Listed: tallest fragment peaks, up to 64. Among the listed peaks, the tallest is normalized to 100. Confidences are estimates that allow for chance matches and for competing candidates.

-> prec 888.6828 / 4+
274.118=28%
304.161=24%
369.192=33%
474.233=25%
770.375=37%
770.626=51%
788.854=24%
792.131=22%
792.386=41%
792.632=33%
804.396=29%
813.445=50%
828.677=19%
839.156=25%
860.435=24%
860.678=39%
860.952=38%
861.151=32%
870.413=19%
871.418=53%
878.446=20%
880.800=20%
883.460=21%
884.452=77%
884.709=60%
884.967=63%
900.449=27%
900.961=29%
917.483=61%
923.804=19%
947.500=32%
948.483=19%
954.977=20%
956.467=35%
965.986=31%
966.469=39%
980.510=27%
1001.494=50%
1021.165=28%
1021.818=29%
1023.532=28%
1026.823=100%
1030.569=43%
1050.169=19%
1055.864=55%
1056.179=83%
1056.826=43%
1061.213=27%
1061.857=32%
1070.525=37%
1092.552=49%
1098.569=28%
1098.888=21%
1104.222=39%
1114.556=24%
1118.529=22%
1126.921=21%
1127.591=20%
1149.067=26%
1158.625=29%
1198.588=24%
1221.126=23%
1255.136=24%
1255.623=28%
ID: LSWSPDGHYLVSAHAMNNSGPTAQIIEREGWK
Chance of being right: 0.90
Not ruled out: none
Formula: C157H235N45O48S; Monoisotopic mass: 3550.7052 Da; Intensity explained: 31%; Bonds covered: 12 of 31; Source protein: Protein HIRA (Hira, Q61666); Position in protein: 228-259; Precursor neutral mass: 3550.702 Da; Stretches of unproven order: L1-W3, P5-Y9, S12-H14, N17-A23, E27-K32
Interpreted peaks:
| m/z | ion |
|---|---|
| 804.396 | y6+ |
| 917.483 | y7+ |
| 1030.569 | y8+ |
| 1158.625 | y9+ |
| 900.449 | y16++ |
| 965.986 | y17++ |
| 1001.494 | y18++ |
| 1149.067 | y21++ |
| 1198.588 | y22++ |
| 1255.136 | y23++ |
| 1026.823 | y28+++ |
| 1055.864 | y29+++ |
| 792.131 | y29++++ |
| 474.233 | b4+ |
| 1255.623 | b11+ |
| 369.192 | b3-H2O+ |
| 792.386 | y29++++ M+1 |
| 792.632 | y29++++ M+2 |

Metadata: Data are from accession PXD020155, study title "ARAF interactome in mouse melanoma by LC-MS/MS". Sample organism: Mus musculus. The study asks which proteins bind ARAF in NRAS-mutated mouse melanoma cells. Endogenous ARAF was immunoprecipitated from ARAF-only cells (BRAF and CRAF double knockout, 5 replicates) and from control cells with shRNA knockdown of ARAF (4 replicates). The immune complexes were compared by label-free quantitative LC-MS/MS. The sample: strain: NRAS-mutated mouse melanoma cells; material: cultured melanoma cells; medium: HAM F-12 with 10% fetal bovine serum; extract: anti-ARAF immunoprecipitation, on-bead tryptic digest. Protease for the digest: trypsin. Setup: Q Exactive HF-X, HCD.